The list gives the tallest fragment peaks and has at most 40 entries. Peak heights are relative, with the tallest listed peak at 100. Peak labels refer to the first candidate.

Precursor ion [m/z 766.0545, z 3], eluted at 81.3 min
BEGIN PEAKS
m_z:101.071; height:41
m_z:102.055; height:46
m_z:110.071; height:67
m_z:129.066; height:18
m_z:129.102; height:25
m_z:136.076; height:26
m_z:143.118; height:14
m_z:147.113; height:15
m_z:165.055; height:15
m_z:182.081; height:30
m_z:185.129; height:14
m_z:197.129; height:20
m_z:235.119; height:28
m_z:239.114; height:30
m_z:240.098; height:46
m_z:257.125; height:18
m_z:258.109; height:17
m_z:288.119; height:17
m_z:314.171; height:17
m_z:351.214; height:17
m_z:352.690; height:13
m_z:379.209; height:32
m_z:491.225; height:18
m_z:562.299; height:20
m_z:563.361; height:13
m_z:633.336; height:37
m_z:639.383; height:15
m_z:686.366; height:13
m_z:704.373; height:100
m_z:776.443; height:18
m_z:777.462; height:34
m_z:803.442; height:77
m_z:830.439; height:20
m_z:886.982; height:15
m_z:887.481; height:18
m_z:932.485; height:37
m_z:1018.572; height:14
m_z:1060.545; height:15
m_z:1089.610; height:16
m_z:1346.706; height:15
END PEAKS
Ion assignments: 182.08: y1, 491.23: y4, 235.12: b2, 562.30: b5, 633.34: b6, 704.37: b7, 352.69: b7^2, 803.44: b8, 932.49: b9, 1060.55: b10, 686.37: b7-18, 239.11: internal-TH, 240.10: internal-EQ-18, 257.13: internal-QQ, 258.11: internal-EQ, 101.07: immonium Q, 102.06: immonium E, 110.07: immonium H, 136.08: immonium Y
Suggested sequence: HPDLVAAVEQQLQQFTHTAY
Conf.: very likely
Elemental formula: C103H154N28O32
Error: +5.8 ppm
Intensity explained: 64%
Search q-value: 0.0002
Measured neutral mass: 2295.142 Da

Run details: Proteins were subjected to digestion with trypsin. Precursor fragmentation: HCD.